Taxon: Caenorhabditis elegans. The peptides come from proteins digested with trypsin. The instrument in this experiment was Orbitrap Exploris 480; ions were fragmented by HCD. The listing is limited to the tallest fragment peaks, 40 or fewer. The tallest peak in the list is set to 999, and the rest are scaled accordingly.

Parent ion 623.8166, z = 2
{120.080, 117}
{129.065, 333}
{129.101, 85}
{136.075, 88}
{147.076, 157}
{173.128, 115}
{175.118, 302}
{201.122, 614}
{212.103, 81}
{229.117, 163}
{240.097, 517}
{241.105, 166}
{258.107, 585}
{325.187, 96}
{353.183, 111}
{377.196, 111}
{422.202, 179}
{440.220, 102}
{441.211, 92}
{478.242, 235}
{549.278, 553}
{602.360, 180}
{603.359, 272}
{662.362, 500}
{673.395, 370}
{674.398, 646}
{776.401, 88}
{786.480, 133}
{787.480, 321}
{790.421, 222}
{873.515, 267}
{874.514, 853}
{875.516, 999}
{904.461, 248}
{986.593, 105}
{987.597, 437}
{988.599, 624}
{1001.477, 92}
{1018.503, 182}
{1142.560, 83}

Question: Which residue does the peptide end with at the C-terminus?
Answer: Arginine (R)

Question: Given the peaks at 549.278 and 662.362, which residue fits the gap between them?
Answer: They sit 113.084 apart, and that matches leucine or isoleucine (L/I) (residue mass 113.084).

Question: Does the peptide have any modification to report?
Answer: No modifications to list.

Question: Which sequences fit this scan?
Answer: DLNNQLATAMR
Confidence in the match: high, 99%
Next best: none

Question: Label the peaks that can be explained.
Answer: y1 (175.118) | a2 (201.122) | b2 (229.117) | y3 (377.196) | y4 (478.242) | y5 (549.278) | y6 (662.362) | y7 (790.421) | y8 (904.461) | y9-NH3 (1001.477) | y9 (1018.503)

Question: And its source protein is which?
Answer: Mitotic chromosome and X-chromosome-associated protein mix-1 (mix-1, Q09591), residues 729 to 739.

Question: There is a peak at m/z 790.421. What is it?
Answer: What appears at m/z 790.421 is y7, namely the last 7 residues (QLATAMR), charge 1+.